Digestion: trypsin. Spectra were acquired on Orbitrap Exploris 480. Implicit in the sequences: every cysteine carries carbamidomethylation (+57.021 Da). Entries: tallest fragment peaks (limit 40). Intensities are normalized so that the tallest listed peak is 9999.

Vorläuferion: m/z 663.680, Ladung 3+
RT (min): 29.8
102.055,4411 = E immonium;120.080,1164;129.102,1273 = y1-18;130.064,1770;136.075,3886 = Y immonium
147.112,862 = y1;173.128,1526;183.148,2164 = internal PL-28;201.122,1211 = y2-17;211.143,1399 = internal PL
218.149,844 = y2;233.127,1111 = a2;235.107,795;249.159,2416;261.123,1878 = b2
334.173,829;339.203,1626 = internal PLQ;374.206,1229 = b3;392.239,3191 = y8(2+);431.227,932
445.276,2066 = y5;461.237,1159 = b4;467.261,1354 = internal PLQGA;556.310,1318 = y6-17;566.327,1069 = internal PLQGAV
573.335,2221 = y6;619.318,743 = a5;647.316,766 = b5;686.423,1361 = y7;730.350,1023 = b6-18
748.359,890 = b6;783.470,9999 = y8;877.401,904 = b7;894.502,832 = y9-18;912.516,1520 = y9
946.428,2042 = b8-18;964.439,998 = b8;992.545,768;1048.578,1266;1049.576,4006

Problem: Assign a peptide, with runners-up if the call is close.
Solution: PYLSWTESLEPLQGAVAK, probability 0.99